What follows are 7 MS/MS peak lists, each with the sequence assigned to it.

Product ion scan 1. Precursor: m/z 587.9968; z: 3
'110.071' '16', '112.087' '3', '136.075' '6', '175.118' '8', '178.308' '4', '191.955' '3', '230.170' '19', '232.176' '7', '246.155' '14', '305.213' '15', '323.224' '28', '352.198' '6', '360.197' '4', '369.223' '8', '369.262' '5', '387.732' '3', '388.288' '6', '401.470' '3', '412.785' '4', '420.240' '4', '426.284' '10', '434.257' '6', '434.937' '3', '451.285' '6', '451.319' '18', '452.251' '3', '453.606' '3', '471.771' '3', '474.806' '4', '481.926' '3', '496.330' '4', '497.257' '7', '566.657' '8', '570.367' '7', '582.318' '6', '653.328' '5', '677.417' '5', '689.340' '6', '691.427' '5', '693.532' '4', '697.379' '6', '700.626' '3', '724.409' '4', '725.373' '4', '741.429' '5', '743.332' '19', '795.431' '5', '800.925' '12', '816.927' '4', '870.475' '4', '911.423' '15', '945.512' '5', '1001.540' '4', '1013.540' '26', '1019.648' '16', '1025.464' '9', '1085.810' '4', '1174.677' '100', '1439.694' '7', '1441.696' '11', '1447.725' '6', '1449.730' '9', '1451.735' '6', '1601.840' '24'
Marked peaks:
m/z 175.118: y1 +R
m/z 369.223: y3 +PP
m/z 743.332: y6 +PQC[+45.9877]
m/z 911.423: y8 +PA
m/z 1025.464: y9 +N
m/z 369.262: b1²⁺ +[+304.2071]-K[+304.2071]
m/z 426.284: b2²⁺ +N
m/z 474.806: b3²⁺ +P
m/z 1019.648: b4 +A
m/z 697.379: b7²⁺ +PQC[+45.9877]
m/z 352.198: y3-NH3
m/z 582.318: prec-NH3³⁺
m/z 112.087: immonium R-NH3
m/z 305.213: intact tag
Candidates, best first:
1. [+304.2071]-K[+304.2071]NPAPQC[+45.9877]PPR - 90%
Source protein: Ryanodine receptor 1 (Ryr1, E9PZQ0) | Protein's organism: Mus musculus

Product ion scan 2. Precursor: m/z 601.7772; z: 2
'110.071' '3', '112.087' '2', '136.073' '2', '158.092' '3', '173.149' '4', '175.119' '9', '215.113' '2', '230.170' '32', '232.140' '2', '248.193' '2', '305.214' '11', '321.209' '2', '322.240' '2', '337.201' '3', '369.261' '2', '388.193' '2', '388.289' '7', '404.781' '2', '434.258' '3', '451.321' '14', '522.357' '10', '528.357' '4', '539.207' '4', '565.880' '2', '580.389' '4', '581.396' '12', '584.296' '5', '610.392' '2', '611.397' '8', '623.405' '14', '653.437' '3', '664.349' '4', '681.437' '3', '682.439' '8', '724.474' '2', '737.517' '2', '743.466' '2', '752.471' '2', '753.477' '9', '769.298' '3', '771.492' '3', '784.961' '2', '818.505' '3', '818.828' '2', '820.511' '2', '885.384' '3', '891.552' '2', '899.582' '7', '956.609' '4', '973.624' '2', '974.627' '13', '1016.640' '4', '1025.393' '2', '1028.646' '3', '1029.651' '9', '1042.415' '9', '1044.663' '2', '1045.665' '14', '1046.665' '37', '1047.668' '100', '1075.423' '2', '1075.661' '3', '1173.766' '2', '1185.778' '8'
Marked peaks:
m/z 175.119: y1 +R
m/z 232.140: y2 +G
m/z 539.207: y5 +C[+45.9877]AS
m/z 769.298: y7 +TE
m/z 434.258: b1 +[+304.2071]-E
m/z 664.349: b3 +TE
m/z 158.092: y1-NH3
m/z 215.113: y2-NH3
m/z 112.087: immonium R-NH3
m/z 305.214: intact tag
Candidates, best first:
1. [+304.2071]-ETEC[+45.9877]ASGR - 90%
Source protein: Beta-gamma crystallin domain containing 3 (Crybg3, A0A338P6N4) | Protein's organism: Mus musculus

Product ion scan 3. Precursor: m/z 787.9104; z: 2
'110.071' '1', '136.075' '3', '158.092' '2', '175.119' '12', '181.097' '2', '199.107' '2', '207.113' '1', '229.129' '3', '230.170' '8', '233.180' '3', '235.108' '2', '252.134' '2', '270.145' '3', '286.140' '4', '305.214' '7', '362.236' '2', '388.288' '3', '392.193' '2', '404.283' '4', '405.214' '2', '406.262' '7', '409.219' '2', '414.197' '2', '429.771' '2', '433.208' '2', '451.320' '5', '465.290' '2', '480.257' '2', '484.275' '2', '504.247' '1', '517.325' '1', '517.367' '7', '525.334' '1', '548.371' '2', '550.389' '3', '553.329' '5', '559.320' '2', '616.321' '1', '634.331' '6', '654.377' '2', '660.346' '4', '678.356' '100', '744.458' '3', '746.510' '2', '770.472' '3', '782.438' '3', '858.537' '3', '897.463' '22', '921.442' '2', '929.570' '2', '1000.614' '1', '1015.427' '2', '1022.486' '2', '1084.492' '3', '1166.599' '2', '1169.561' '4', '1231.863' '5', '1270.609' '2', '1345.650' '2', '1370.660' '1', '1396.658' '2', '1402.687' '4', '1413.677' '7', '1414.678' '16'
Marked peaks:
m/z 175.119: y1 +R
m/z 409.219: y3 +YA
m/z 480.257: y4 +A
m/z 678.356: y6 +PT
m/z 921.442: y8 +QD
m/z 1022.486: y9 +T
m/z 1169.561: y10 +F
m/z 406.262: b1 +[+304.2071]-T
m/z 553.329: b2 +F
m/z 654.377: b3 +T
m/z 782.438: b4 +Q
m/z 897.463: b5 +D
m/z 1166.599: b8 +PTA
m/z 158.092: y1-NH3
m/z 229.129: y2-NH3
m/z 392.193: y3-NH3
m/z 660.346: y6-H2O
m/z 525.334: a2
m/z 181.097: PT-H2O internal
m/z 199.107: PT internal
m/z 207.113: AY-CO internal
m/z 235.108: AY internal
m/z 252.134: PTA-H2O internal
m/z 270.145: PTA internal
m/z 433.208: PTAY internal
m/z 504.247: PTAYA internal
m/z 136.075: immonium Y
m/z 305.214: intact tag
Candidates, best first:
1. [+304.2071]-TFTQDPTAYAR - 99%
Precursor mass error: +0.1 ppm | Bonds covered: 8 of 10 | Source protein: Exocyst complex component 3-like protein 4 (Exoc3l4, Q6DIA2) | Protein's organism: Mus musculus | Stretches of unproven order: P6-T7, Y9-A10

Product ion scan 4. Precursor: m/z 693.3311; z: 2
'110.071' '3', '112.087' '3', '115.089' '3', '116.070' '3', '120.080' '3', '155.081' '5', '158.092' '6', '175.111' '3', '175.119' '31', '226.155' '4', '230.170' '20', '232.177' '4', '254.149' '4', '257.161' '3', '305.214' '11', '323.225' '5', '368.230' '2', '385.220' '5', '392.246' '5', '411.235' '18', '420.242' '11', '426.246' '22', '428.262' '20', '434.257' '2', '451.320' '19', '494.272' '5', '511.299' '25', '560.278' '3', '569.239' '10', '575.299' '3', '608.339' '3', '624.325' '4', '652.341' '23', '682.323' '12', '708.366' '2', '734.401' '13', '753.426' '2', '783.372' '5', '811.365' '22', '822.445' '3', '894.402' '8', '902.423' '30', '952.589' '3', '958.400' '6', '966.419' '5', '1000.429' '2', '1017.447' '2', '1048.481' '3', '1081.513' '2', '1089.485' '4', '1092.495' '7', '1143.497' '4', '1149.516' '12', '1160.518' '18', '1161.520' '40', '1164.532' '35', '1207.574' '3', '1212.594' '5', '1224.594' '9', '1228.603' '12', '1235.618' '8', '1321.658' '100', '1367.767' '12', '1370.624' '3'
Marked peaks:
m/z 175.119: y1 +R
m/z 428.262: y4 +PGV
m/z 575.299: y5 +M[+15.9949]
m/z 966.419: y8 +C[+45.9877]IE
m/z 420.242: b1 +[+304.2071]-D
m/z 569.239: b2 +C[+45.9877]
m/z 682.323: b3 +I
m/z 811.365: b4 +E
m/z 958.400: b5 +M[+15.9949]
m/z 158.092: y1-NH3
m/z 257.161: y2-NH3
m/z 411.235: y4-NH3
m/z 511.299: y5-CH4SO
m/z 753.426: y7-CH4SO
m/z 902.423: y8-CH4SO
m/z 894.402: b5-CH4SO
m/z 1048.481: b7-CH4SO
m/z 392.246: a1
m/z 783.372: a4
m/z 254.149: PGV internal
m/z 112.087: immonium R-NH3
m/z 305.214: intact tag
Candidates, best first:
1. [+304.2071]-DC[+45.9877]IEM[+15.9949]PGVR - 90%
Source protein: VIP36-like protein (Lman2l, P59481) | Protein's organism: Mus musculus

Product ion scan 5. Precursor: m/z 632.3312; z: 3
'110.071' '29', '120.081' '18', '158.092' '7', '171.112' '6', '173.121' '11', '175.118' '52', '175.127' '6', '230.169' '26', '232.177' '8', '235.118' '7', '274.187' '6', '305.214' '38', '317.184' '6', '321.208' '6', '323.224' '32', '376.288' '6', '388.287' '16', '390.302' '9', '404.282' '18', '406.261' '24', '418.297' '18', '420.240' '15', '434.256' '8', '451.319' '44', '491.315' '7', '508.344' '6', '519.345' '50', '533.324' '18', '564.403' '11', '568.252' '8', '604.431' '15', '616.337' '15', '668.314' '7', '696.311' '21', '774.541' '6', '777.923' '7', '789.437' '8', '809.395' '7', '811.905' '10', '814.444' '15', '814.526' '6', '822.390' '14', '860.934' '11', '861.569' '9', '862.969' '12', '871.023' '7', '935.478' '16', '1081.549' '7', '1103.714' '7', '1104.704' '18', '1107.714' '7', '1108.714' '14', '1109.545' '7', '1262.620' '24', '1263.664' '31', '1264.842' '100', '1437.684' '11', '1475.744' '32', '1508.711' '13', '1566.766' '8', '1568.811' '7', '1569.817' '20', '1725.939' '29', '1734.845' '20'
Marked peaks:
m/z 175.118: y1 +R
m/z 274.187: y2 +V
m/z 822.390: y8
m/z 935.478: y9 +L
m/z 1262.620: y12 +PTE
m/z 1475.744: y14 +GR
m/z 420.240: b1 +[+304.2071]-D
m/z 317.184: b3²⁺ +GR
m/z 1437.684: b11
m/z 1508.711: b12 +A
m/z 860.934: b14²⁺ +IV
m/z 158.092: y1-NH3
m/z 616.337: b3-NH3
m/z 305.214: intact tag
Candidates, best first:
1. [+304.2071]-DGRPTELGGC[+45.9877]TAIVR - 90%
Source protein: VIP36-like protein (Lman2l, P59481) | Protein's organism: Mus musculus

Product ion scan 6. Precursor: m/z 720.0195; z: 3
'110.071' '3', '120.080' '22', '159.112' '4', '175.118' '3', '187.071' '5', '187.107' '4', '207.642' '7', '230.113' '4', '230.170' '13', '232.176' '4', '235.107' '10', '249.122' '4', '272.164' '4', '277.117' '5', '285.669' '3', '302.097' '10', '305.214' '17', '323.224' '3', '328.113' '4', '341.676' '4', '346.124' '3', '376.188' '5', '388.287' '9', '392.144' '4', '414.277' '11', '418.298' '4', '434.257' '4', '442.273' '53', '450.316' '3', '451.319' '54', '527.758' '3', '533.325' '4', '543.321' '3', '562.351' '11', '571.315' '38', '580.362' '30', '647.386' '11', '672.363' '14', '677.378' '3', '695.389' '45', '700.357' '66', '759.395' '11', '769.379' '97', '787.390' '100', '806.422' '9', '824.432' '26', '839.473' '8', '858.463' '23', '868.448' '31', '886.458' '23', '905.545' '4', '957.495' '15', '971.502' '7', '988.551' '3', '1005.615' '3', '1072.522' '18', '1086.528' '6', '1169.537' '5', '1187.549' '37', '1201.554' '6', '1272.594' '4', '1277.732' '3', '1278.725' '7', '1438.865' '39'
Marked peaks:
m/z 451.319: y1 +K[+304.2071]
m/z 580.362: y2 +E
m/z 695.389: y3 +D
m/z 824.432: y4 +E
m/z 971.502: y5 +F
m/z 1086.528: y6 +D
m/z 1201.554: y7 +D
m/z 1272.594: y8 +A
m/z 442.273: b1 +[+304.2071]-H
m/z 571.315: b2 +E
m/z 700.357: b3 +E
m/z 787.390: b4 +S
m/z 886.458: b5 +V
m/z 957.495: b6 +A
m/z 1072.522: b7 +D
m/z 1187.549: b8 +D
m/z 562.351: y2-H2O
m/z 677.378: y3-H2O
m/z 806.422: y4-H2O
m/z 341.676: b3-H2O²⁺
m/z 769.379: b4-H2O
m/z 868.448: b5-H2O
m/z 527.758: b7-H2O²⁺
m/z 1169.537: b8-H2O
m/z 414.277: a1
m/z 543.321: a2
m/z 672.363: a3
m/z 759.395: a4
m/z 858.463: a5
m/z 159.112: SV-CO internal
m/z 187.071: AD internal
m/z 187.107: SV internal
m/z 249.122: FE-CO internal
m/z 277.117: FE internal
m/z 302.097: ADD internal
m/z 328.113: EES-H2O internal
m/z 346.124: EES internal
m/z 392.144: DFE internal
m/z 110.071: immonium H
m/z 120.080: immonium F
m/z 305.214: intact tag
Candidates, best first:
1. [+304.2071]-HEESVADDFEDEK[+304.2071] - 99%
Precursor mass error: +0.4 ppm | Bonds covered: 12 of 12 | Source protein: DNA repair protein complementing XP-C cells homolog (Xpc, P51612) | Protein's organism: Mus musculus | Stretches of unproven order: none

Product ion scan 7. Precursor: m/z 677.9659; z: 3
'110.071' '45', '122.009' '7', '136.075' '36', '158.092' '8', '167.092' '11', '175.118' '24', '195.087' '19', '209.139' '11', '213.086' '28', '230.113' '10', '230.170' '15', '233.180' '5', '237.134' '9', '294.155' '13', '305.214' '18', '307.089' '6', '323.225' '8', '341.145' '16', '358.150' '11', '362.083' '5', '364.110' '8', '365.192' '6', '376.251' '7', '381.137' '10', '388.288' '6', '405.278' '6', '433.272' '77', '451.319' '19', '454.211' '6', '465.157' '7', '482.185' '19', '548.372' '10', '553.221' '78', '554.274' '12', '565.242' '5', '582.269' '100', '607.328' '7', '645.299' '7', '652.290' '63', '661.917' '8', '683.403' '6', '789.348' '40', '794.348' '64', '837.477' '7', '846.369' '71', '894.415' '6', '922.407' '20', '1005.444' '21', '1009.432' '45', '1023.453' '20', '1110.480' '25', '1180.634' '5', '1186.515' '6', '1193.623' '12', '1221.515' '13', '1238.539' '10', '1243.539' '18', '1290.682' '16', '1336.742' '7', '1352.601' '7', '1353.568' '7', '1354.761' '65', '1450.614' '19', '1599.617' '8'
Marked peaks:
m/z 175.118: y1 +R
m/z 381.137: y3 +GC[+45.9877]
m/z 482.185: y4 +T
m/z 553.221: y5 +A
m/z 652.290: y6 +V
m/z 789.348: y7 +H
m/z 846.369: y8 +G
m/z 1009.432: y9 +Y
m/z 1110.480: y10 +T
m/z 1238.539: y11 +Q
m/z 1353.568: y12 +D
m/z 1450.614: y13 +P
m/z 1599.617: y14 +C[+45.9877]
m/z 433.272: b1 +[+304.2071]-Q
m/z 582.269: b2 +C[+45.9877]
m/z 794.348: b4 +PD
m/z 922.407: b5 +Q
m/z 1023.453: b6 +T
m/z 1186.515: b7 +Y
m/z 1243.539: b8 +G
m/z 158.092: y1-NH3
m/z 307.089: y2-NH3
m/z 364.110: y3-NH3
m/z 465.157: y4-NH3
m/z 1221.515: y11-NH3
m/z 565.242: b2-NH3
m/z 1005.444: b6-H2O
m/z 405.278: a1
m/z 554.274: a2
m/z 894.415: a5
m/z 167.092: GH-CO internal
m/z 195.087: GH internal
m/z 209.139: HV-CO internal
m/z 213.086: PD internal
m/z 230.113: QT internal
m/z 237.134: HV internal
m/z 294.155: GHV internal
m/z 341.145: PDQ internal
m/z 358.150: YGH internal
m/z 362.083: C[+45.9877]PD internal
m/z 365.192: GHVA internal
m/z 110.071: immonium H
m/z 136.075: immonium Y
m/z 305.214: intact tag
Candidates, best first:
1. [+304.2071]-QC[+45.9877]PDQTYGHVATGC[+45.9877]R - 90%
Source protein: Laminin subunit beta-3 (Lamb3, Q61087) | Protein's organism: Mus musculus

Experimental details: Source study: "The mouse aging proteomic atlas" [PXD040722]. Material from Mus musculus was analysed. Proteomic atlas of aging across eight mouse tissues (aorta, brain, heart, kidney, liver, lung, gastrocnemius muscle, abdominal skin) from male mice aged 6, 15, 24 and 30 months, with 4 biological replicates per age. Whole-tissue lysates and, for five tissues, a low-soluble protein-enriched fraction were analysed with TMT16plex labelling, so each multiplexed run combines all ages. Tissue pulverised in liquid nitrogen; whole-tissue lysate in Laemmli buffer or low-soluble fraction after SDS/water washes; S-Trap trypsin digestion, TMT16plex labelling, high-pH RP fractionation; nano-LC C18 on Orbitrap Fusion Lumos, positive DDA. Proteolytic enzyme: trypsin. The data come from Orbitrap Fusion Lumos.